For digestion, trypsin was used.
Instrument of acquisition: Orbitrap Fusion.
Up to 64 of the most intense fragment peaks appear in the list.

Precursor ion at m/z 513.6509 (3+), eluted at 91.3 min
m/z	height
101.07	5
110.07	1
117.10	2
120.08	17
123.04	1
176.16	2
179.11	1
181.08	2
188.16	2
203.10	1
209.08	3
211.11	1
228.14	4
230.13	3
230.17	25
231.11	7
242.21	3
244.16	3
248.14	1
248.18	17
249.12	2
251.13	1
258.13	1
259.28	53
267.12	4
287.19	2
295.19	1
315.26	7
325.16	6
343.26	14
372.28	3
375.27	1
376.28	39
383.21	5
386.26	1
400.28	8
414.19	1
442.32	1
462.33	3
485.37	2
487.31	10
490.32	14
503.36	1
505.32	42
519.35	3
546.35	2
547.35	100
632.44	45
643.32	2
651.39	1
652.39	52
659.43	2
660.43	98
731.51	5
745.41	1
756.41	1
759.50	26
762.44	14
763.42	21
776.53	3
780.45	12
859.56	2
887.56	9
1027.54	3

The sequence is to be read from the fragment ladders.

The precursor is at m/z 513.6509, its charge is 3+, and its neutral mass is 1537.931 Da.

Reading the y ions from the C-terminus, with water plus a proton (19.018) as the start:
y1 376.28: +357.26 = K(+229.16)
y2 505.32: +129.04 = E
y3 652.39: +147.07 = F
y4 780.45: +128.06 = Q
From the final y ion to the whole peptide (MH+): 758.49 = residues left unassigned

b series (read from the N-terminus; start 1.007, a proton):
b1 343.26: +342.25 = L/I with the terminal +229.16
b2 490.32: +147.06 = F
b3 547.35: +57.03 = G
b4 660.43: +113.08 = L/I
b5 759.50: +99.07 = V
b6 887.56: +128.06 = Q
Between the last b ion and the whole peptide (MH+ - H2O): 633.37 = residues left unassigned

It matches [TMT6plex]-LFGIVQFEK[TMT6plex], which is 1537.927 Da by calculation. The mass differences alone cannot distinguish L from I.

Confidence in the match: confident
Matched peaks:
- imm. Q, 101.07
- imm. F, 120.08
- int VQ, 228.14
- whole tag, 230.17
- y2-18^2, 244.16
- a1, 315.26
- b1, 343.26
- y1, 376.28
- a2, 462.33
- y2-18, 487.31
- b2, 490.32
- y2, 505.32
- a3, 519.35
- b3, 547.35
- a4, 632.44
- y3, 652.39
- b4, 660.43
- a5, 731.51
- b5, 759.50
- y4-18, 762.44
- y4-17, 763.42
- y4, 780.45
- a6, 859.56
- b6, 887.56